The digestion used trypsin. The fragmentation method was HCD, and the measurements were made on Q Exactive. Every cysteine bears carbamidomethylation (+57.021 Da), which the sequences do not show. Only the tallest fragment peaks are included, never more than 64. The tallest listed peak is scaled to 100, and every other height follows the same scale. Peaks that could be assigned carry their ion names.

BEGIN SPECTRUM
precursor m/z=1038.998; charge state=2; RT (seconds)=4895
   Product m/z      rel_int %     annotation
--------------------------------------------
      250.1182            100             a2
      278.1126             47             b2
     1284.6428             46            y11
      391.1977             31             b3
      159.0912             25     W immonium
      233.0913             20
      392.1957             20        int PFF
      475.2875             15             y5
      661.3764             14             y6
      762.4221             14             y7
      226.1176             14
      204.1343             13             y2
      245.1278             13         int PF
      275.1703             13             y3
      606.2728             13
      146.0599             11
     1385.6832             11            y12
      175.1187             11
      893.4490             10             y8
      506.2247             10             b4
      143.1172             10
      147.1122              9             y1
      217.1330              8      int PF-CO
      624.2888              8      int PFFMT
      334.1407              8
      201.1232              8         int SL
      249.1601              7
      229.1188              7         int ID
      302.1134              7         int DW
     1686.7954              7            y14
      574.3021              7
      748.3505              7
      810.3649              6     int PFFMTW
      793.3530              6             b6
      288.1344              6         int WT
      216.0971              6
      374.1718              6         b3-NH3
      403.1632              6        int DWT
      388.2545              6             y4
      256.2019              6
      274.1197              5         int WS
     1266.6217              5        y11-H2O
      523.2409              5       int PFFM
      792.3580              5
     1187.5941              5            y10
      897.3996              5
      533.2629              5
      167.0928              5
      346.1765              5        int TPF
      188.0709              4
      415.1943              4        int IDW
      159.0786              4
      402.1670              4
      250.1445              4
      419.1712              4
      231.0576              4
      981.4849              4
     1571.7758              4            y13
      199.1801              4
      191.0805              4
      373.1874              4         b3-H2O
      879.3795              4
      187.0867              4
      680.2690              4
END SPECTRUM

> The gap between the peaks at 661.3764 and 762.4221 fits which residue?
The spacing of 101.0457 matches threonine (T), whose residue mass is 101.0477.

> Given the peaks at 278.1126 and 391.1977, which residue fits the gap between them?
The observed gap, 113.0851, agrees with the residue mass of leucine or isoleucine (L/I), 113.0841.

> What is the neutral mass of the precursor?
2075.981 Da, found by subtracting 1.00728 from the m/z and multiplying the difference by 2.

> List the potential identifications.
NYIDWTPFFMTWSLAGK (99%)

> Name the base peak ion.
m/z 250.1182: a2, the first 2 residues (NY), charge 1+, minus CO.

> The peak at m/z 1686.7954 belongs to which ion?
m/z 1686.7954 represents y14, namely the last 14 residues (DWTPFFMTWSLAGK), charge 1+.

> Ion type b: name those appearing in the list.
b2, b3, b4 and b6.

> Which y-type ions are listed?
y1, y2, y3, y4, y5, y6, y7, y8, y10, y11, y12, y13 and y14.